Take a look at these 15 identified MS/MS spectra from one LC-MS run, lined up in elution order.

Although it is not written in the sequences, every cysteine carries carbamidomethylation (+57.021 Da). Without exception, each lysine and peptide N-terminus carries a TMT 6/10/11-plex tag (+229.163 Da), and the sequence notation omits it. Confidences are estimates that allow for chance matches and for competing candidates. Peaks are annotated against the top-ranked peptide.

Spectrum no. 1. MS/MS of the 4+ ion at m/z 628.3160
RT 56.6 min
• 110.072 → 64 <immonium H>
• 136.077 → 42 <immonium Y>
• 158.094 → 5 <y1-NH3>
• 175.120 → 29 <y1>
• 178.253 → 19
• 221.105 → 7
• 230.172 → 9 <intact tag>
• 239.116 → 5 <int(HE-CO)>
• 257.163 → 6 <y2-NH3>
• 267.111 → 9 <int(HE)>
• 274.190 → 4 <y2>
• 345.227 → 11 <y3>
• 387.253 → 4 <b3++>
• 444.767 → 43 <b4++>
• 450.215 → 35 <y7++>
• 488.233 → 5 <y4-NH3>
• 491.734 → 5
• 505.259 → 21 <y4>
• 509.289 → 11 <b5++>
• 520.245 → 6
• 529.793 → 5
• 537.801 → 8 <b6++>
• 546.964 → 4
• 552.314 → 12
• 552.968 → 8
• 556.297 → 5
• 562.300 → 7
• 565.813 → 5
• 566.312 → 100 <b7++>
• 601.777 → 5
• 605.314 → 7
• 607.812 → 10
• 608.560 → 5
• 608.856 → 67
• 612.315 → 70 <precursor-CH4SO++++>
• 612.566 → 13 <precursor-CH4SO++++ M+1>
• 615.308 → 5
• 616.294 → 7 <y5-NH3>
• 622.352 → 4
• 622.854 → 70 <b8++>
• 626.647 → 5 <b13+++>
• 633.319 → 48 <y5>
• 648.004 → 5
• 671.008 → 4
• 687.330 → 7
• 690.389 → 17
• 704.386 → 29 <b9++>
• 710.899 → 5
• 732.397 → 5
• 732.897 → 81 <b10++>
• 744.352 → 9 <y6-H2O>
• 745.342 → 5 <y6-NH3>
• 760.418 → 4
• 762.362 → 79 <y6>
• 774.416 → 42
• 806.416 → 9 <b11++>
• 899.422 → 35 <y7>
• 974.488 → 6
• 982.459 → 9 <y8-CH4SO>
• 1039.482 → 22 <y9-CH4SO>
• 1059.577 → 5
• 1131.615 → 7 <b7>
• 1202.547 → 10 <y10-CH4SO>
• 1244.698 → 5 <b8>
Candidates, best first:
- GKEDEGGIYGM(ox)HEQCAVR - 0.99
Mods: oxidation on M11; Bonds covered: 15 of 17

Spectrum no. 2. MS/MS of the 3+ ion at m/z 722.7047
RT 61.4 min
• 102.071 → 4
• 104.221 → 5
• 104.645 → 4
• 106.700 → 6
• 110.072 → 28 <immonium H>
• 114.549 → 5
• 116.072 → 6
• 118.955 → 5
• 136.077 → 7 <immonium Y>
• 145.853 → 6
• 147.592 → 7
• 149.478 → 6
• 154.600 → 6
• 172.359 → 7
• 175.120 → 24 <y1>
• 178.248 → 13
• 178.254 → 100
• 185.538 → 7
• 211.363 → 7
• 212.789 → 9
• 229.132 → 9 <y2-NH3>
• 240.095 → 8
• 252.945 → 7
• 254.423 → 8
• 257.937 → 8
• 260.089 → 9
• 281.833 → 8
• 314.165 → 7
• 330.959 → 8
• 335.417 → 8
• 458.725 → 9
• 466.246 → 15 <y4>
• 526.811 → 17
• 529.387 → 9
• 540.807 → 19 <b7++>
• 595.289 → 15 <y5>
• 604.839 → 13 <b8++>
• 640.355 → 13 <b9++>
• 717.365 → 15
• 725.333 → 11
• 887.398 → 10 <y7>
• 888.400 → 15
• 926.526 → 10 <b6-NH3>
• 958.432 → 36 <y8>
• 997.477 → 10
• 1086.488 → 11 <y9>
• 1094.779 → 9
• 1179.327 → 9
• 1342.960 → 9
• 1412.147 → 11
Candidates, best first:
- LREEVSHQAYEEGYAR - 0.90
Mods: only the fixed ones; Bonds covered: 6 of 15

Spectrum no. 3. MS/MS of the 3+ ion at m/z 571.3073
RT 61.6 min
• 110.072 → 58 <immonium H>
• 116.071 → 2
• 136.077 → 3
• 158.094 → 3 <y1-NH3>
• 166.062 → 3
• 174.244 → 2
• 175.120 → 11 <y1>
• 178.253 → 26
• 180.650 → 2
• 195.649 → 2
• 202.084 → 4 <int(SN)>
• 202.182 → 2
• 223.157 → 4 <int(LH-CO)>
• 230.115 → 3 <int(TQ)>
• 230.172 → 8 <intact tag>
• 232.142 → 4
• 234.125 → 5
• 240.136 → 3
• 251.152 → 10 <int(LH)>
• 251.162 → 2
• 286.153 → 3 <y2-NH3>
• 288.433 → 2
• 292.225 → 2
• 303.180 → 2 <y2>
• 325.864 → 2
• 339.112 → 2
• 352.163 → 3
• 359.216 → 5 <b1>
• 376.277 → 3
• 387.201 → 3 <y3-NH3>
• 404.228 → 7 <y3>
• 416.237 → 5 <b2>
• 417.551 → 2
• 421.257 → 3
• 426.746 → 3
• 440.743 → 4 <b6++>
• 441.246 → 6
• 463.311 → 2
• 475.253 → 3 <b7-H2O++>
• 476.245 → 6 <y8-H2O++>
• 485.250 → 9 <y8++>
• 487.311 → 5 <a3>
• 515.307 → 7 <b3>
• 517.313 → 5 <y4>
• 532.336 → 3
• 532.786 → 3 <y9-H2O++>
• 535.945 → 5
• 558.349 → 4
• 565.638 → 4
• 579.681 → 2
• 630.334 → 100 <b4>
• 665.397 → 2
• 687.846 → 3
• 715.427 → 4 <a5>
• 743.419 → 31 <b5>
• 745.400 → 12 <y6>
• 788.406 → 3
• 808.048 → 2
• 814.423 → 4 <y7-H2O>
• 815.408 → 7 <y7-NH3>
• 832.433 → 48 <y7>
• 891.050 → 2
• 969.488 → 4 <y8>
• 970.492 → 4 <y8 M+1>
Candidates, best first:
- EGVDLHSNNLTQR - 0.99
Mods: only the fixed ones; Bonds covered: 11 of 12

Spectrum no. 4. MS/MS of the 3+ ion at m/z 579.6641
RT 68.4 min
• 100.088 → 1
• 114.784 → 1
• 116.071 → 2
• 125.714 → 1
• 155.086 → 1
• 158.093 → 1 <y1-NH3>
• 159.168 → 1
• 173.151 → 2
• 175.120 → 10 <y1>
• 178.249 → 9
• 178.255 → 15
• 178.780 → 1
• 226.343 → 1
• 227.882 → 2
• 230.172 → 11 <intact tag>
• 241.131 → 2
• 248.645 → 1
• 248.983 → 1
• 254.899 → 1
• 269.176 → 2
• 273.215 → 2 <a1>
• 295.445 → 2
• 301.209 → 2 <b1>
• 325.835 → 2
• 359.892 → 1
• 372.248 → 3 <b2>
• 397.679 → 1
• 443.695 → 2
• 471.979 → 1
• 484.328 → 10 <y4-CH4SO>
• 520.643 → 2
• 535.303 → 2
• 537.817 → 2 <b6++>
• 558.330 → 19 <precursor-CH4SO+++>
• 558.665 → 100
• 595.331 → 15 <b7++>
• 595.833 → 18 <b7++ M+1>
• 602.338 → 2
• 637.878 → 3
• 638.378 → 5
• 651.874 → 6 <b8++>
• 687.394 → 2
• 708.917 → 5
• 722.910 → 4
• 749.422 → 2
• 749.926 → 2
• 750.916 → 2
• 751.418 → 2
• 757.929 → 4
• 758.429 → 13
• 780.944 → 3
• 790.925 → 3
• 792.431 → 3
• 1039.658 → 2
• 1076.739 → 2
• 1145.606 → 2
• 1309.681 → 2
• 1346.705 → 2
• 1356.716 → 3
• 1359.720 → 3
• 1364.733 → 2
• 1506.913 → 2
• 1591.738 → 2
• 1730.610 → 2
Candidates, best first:
- AASEKEDILM(ox)R - 0.90
Mods: oxidation on M10; Bonds covered: 6 of 10

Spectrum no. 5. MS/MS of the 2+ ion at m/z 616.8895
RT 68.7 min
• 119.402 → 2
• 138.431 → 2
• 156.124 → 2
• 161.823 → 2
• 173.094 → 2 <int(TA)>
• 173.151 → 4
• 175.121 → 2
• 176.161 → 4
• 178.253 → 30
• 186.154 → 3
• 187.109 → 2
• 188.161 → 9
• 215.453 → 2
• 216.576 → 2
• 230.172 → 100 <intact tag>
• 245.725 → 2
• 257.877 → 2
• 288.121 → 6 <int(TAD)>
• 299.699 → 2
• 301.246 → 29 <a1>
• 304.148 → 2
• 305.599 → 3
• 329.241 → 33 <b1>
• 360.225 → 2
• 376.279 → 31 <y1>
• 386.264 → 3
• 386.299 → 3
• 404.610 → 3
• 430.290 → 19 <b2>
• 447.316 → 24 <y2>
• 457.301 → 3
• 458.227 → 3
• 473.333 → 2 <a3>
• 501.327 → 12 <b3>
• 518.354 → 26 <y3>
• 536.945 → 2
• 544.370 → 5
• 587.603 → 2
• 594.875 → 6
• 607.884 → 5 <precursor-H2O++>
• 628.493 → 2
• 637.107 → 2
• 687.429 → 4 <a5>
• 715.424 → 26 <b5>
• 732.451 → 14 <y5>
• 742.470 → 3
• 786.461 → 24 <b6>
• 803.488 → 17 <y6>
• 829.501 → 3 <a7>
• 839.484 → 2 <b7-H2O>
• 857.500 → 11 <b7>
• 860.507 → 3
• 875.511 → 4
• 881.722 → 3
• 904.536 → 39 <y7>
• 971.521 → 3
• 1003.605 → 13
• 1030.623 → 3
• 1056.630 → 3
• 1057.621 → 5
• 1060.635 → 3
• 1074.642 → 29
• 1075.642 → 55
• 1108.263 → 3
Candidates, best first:
- VTADVAAK - 0.98
Mods: only the fixed ones; Bonds covered: 6 of 7

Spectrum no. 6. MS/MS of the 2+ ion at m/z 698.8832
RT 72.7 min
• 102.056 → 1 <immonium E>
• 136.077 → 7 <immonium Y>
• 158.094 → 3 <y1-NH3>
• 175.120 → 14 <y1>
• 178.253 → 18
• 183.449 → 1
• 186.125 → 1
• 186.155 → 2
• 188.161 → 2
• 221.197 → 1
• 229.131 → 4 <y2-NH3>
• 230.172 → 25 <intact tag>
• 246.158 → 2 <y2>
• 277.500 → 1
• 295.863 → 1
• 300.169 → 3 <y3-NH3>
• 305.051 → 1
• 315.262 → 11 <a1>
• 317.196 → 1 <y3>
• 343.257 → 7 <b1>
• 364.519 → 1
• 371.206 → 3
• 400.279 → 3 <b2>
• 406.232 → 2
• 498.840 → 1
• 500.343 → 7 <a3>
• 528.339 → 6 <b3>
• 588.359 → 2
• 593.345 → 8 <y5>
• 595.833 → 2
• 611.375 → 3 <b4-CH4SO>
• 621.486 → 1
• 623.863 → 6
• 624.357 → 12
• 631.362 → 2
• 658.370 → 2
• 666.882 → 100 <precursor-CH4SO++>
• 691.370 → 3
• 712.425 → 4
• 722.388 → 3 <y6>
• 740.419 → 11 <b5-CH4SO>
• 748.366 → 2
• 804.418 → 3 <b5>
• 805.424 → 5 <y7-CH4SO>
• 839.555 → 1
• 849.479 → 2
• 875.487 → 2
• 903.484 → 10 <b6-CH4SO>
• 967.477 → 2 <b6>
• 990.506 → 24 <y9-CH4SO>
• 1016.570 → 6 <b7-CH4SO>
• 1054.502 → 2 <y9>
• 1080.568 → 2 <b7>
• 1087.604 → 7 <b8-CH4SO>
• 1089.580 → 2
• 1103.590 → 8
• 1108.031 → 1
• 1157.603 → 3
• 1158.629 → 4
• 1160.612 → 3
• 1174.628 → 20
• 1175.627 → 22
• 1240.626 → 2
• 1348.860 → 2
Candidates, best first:
- IGQM(ox)EYLAAR - 0.99
Mods: oxidation on M4; Bonds covered: 9 of 9

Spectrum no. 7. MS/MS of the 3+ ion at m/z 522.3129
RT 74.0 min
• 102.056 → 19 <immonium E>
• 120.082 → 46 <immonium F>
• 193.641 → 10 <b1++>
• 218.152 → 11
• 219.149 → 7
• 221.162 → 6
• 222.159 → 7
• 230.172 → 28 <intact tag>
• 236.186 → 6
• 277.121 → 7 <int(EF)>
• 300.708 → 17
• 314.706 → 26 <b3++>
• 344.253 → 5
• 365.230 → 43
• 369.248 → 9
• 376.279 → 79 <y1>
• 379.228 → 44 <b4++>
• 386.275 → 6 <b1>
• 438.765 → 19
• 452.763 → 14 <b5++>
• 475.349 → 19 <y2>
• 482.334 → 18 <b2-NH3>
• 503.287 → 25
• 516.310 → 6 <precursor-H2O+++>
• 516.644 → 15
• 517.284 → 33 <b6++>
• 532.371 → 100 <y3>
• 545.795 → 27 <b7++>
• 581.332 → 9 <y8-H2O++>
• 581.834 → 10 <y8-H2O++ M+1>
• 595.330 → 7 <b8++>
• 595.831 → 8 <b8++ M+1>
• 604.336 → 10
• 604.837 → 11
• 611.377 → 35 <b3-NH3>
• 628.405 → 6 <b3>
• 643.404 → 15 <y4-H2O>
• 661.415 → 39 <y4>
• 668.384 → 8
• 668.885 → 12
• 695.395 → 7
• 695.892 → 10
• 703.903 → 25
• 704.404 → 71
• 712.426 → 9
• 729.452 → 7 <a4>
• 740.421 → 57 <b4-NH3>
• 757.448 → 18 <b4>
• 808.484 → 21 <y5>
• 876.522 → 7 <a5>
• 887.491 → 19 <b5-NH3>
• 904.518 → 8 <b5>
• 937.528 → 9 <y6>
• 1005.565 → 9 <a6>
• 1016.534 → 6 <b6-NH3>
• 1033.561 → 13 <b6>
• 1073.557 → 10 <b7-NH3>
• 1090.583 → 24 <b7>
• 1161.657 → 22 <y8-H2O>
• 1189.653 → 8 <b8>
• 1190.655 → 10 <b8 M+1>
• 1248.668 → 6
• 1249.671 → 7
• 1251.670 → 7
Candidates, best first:
- RIEEFEGVK - 0.99
Mods: only the fixed ones; Bonds covered: 7 of 8

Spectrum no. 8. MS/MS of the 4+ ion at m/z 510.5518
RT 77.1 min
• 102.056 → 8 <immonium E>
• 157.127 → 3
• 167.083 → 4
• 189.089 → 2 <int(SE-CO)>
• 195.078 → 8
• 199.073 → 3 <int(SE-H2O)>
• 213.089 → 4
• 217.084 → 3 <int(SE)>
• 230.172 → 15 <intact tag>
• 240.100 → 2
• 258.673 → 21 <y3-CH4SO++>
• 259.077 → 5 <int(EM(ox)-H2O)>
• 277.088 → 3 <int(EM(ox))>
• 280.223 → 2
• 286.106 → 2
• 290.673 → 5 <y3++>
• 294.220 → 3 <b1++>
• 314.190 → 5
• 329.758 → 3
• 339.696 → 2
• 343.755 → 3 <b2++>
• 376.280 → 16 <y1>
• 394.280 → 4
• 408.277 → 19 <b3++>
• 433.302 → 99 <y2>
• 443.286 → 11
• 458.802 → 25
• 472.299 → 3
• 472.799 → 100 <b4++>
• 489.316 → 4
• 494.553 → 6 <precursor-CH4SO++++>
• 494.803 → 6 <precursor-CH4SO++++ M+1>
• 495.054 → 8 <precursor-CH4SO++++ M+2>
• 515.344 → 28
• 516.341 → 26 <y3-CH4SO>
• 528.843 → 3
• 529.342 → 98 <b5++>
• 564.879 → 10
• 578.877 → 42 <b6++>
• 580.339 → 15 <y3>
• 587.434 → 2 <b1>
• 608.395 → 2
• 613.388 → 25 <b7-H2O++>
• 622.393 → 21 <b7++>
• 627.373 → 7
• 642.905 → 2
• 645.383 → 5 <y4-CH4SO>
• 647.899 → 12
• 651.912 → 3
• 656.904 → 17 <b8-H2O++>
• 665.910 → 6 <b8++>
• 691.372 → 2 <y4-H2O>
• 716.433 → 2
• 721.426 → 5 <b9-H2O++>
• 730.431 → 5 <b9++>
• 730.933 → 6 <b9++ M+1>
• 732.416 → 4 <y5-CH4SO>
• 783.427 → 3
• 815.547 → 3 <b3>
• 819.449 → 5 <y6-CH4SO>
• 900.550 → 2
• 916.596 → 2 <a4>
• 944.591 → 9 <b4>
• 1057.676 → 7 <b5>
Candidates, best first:
- KVEELVSSEM(ox)GK - 0.99
Mods: oxidation on M10; Bonds covered: 11 of 11

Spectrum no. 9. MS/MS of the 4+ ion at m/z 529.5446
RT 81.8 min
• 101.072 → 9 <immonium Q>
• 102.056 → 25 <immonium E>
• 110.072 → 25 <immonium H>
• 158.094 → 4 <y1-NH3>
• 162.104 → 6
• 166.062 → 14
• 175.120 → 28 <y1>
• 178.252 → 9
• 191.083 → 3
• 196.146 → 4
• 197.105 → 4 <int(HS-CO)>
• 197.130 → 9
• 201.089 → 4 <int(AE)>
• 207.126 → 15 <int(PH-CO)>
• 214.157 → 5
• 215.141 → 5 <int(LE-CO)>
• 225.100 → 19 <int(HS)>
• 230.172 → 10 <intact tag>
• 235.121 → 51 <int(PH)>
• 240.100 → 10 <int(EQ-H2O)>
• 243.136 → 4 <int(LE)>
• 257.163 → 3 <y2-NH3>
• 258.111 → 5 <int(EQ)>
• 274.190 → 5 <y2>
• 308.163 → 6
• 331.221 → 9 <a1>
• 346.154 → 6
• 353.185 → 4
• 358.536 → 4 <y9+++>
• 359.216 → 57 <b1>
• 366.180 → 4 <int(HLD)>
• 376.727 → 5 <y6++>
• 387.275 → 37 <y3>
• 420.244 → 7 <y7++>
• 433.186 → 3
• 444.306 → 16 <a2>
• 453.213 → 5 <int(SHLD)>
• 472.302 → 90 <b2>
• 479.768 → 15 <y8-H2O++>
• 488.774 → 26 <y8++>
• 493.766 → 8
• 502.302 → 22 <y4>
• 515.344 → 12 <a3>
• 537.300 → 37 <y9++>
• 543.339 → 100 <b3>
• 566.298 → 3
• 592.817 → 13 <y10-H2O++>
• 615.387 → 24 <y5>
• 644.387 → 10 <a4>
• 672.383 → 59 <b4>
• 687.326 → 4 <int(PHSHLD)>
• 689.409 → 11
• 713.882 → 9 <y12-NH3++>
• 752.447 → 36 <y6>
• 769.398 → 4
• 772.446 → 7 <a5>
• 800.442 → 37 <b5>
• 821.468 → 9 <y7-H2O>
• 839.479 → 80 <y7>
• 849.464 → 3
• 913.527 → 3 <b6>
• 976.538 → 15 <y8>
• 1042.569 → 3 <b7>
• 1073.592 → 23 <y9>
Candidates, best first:
- ELAEQLEPHSHLDLVR - 0.99
Mods: only the fixed ones; Bonds covered: 15 of 15

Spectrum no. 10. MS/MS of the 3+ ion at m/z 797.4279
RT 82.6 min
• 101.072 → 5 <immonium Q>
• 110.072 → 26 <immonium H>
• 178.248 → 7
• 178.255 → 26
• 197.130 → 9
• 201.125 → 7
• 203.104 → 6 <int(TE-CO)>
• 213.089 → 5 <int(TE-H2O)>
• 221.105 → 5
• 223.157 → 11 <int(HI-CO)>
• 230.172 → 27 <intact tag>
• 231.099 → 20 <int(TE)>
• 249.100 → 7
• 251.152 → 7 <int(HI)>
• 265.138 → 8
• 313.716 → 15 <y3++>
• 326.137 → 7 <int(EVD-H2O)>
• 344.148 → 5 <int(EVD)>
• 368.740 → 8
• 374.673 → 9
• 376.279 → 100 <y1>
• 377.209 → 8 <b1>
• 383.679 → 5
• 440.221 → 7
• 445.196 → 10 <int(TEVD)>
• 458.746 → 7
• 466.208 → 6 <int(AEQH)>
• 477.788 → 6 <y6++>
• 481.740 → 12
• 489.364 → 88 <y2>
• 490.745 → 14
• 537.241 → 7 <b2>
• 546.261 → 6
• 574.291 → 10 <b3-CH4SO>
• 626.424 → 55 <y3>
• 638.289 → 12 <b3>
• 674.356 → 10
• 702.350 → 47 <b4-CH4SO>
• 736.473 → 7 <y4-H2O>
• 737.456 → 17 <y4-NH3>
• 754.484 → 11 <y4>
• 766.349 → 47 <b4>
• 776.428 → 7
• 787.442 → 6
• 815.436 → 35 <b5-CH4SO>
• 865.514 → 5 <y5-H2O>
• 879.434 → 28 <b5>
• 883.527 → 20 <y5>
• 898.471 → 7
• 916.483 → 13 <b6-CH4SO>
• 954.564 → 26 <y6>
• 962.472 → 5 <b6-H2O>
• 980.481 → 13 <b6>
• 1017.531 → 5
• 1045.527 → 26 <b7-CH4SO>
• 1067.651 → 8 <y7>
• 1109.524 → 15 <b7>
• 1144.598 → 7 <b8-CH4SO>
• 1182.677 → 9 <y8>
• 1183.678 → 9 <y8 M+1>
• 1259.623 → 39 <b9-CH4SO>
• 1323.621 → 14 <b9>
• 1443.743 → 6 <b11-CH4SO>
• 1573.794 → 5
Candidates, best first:
- M(ox)CTQITEVDIAEQHIK - 0.99
Mods: oxidation on M1; Bonds covered: 15 of 15

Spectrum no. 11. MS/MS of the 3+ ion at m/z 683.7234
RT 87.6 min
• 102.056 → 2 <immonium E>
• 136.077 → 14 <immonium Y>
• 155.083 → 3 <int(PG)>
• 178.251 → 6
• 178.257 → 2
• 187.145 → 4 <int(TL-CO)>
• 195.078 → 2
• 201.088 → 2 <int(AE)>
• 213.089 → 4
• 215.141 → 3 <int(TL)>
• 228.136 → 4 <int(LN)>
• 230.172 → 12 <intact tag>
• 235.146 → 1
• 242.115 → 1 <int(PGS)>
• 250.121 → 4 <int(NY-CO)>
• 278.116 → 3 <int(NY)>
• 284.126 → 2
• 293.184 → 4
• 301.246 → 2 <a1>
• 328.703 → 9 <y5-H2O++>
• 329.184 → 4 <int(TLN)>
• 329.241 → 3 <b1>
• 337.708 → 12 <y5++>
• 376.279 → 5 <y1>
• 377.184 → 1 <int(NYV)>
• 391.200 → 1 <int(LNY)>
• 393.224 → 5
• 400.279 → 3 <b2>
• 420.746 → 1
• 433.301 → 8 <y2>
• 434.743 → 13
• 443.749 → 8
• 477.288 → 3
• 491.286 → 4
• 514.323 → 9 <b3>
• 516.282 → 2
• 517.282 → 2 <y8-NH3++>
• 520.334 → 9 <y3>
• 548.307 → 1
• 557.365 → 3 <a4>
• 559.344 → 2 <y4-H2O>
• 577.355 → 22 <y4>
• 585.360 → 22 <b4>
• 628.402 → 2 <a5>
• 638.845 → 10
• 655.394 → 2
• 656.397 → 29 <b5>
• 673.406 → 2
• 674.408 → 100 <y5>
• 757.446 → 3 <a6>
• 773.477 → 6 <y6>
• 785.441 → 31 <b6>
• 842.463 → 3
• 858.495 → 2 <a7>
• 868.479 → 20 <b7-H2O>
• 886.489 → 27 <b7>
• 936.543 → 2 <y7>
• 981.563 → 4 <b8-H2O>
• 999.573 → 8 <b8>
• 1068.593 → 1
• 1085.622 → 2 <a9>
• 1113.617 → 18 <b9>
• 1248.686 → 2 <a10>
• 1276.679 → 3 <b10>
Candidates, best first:
- VANAAETLNYVPGSGK - 0.99
Mods: only the fixed ones; Bonds covered: 15 of 15

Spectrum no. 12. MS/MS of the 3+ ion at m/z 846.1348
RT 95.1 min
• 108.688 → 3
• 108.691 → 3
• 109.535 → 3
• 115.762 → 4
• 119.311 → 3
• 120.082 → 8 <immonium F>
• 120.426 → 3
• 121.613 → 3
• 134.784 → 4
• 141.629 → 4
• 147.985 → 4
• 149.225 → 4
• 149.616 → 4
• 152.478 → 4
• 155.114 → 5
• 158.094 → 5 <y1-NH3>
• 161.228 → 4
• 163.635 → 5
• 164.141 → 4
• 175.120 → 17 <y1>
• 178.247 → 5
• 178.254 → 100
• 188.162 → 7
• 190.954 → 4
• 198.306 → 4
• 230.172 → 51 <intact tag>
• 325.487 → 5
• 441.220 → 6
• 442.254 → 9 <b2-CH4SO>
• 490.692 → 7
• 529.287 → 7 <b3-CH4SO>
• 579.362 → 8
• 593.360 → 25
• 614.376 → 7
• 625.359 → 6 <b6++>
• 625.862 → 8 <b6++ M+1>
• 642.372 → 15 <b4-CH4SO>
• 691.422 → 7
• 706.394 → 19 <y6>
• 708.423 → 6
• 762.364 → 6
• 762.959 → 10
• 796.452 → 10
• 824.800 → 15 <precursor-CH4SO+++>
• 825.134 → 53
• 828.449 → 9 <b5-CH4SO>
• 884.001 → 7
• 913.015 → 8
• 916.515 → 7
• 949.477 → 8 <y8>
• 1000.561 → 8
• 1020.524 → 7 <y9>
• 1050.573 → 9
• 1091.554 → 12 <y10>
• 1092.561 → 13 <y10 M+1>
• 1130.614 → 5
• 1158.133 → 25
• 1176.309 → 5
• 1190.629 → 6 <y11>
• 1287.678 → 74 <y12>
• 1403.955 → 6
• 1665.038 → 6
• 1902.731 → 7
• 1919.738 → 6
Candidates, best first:
- M(ox)ESIWKPVAANEGFEVVR - 0.90
Mods: oxidation on M1; Bonds covered: 7 of 17

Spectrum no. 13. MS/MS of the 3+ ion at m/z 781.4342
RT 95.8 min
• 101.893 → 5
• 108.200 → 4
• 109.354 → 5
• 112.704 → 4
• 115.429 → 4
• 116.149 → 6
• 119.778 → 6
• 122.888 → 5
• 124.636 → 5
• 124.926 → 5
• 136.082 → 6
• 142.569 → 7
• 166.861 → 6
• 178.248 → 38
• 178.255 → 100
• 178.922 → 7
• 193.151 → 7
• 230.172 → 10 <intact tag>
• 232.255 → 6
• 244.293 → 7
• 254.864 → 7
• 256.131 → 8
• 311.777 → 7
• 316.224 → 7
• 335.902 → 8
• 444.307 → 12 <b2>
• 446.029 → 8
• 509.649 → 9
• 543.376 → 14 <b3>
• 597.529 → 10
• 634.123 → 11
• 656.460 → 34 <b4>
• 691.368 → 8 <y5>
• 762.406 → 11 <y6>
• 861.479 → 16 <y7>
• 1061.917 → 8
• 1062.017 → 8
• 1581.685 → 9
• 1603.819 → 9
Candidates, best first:
- TLVLPGENAEEVVAELHHR - 0.90
Mods: only the fixed ones; Bonds covered: 6 of 18

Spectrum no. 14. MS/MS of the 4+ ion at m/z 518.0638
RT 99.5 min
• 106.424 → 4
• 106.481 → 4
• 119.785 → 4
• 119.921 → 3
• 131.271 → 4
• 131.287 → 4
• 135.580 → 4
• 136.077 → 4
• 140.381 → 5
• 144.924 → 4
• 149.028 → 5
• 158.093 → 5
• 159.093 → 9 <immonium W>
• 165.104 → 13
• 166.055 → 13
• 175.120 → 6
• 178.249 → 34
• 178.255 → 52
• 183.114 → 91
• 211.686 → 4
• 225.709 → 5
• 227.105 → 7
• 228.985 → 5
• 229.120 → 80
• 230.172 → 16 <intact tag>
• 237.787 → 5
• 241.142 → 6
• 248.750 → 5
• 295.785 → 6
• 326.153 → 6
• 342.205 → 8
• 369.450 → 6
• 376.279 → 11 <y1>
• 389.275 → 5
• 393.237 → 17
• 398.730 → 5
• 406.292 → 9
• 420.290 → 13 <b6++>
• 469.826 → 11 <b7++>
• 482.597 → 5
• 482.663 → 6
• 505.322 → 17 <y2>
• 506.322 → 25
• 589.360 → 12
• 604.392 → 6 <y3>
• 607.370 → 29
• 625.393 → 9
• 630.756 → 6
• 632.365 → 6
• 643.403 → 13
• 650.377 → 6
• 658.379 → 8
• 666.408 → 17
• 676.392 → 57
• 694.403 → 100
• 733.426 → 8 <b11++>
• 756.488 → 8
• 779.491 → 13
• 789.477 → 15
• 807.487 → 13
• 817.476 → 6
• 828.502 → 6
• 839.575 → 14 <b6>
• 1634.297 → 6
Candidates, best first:
- RGIAVIVPEWDVEK - 0.90
Mods: only the fixed ones; Bonds covered: 5 of 13

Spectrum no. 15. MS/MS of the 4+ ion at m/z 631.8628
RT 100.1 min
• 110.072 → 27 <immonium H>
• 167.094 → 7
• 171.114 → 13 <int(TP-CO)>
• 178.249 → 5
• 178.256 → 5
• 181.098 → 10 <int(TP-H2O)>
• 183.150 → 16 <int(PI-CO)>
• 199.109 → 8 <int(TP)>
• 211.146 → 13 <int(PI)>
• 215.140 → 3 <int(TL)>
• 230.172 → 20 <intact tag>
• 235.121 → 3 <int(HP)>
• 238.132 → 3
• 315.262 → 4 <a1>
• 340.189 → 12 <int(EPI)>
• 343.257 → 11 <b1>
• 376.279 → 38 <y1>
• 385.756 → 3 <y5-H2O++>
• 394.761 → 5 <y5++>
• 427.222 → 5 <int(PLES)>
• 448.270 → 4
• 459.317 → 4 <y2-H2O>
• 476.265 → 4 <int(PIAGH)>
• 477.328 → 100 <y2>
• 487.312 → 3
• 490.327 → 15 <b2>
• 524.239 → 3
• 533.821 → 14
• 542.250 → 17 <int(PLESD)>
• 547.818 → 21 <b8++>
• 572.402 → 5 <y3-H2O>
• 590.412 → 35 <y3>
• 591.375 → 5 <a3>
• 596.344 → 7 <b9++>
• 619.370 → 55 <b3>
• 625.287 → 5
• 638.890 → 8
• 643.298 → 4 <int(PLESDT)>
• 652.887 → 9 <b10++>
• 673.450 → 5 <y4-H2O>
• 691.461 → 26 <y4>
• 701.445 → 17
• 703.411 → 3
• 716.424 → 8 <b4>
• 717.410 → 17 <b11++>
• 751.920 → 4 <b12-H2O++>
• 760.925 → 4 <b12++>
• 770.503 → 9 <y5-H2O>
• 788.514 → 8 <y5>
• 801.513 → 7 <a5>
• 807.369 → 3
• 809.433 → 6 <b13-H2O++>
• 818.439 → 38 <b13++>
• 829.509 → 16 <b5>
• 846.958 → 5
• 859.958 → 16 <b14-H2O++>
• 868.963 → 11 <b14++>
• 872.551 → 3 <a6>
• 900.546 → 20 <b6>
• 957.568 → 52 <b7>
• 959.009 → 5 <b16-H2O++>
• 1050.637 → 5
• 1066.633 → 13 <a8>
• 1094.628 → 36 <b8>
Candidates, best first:
- LFEPIAGHPLESDTPTLTK - 0.99
Mods: only the fixed ones; Bonds covered: 18 of 18

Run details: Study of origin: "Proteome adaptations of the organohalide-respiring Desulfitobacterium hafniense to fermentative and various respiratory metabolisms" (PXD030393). The material is from Desulfitobacterium hafniense DCB-2. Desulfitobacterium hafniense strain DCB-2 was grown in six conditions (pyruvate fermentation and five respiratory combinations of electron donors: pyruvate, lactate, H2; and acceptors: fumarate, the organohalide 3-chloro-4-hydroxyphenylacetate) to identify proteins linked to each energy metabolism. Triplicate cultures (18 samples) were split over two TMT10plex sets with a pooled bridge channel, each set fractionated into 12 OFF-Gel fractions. Recorded for this sample: strain: DCB-2; material: cells; extract: OFF-Gel peptide fraction; fraction: 03. Protease for the digest: trypsin. Mass spectrometer Orbitrap Fusion Lumos, fragmentation HCD.